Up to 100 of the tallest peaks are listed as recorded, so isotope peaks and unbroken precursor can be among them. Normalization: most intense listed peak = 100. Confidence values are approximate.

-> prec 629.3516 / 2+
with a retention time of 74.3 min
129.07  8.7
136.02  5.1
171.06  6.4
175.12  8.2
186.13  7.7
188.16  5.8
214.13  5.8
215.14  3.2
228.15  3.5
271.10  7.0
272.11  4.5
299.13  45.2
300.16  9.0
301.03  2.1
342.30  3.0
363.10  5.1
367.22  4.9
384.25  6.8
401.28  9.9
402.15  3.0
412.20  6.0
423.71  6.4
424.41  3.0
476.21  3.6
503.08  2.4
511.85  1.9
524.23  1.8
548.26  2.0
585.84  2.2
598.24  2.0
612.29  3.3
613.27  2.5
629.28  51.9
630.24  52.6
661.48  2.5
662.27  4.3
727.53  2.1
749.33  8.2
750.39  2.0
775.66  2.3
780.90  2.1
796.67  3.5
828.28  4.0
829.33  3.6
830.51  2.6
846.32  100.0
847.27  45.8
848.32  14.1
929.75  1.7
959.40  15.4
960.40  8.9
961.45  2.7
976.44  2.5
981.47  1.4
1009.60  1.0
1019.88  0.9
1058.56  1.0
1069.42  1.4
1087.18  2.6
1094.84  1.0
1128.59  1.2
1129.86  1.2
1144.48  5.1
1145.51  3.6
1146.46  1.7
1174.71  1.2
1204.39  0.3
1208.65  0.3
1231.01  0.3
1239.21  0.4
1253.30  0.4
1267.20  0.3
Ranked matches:
* LGQLPSWLSTR: 99%
PTMs: none
Elemental formula: C57H92N16O16
Calculated monoisotopic mass: 1256.6877 Da
Error: +0.7 ppm
Share of listed intensity explained: 53%
Bond coverage: 9 of 10
Observed mass: 1256.689 Da
Order not fixed by the main ion series: S9-T10
Fragment annotation:
b2: 171.06
y1: 175.12
a3: 271.10
b3: 299.13
y3: 363.10
a4: 384.25
b4: 412.20
y7^2+: 423.71
y4: 476.21
y5: 662.27
y6: 749.33
y6 isotope: 750.39
y7-H2O: 828.28
y7: 846.32
y7 isotope: 847.27
y8: 959.40
y8 isotope: 960.40
y10: 1144.48
y10 isotope: 1145.51

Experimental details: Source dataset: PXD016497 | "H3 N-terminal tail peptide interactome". The sample is from Xenopus laevis. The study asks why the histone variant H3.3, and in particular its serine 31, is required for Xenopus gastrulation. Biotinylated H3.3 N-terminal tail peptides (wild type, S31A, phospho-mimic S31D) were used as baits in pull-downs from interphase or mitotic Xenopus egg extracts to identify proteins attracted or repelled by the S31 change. Sample conditions: material: egg extract; extract: biotinylated H3.3 N-terminal tail peptide pull-down, streptavidin beads. Peptides were produced with trypsin as the protease. Instrument used: Orbitrap Fusion. Fragmentation used: HCD. Expect fragment mass errors of up to 0.5 m/z.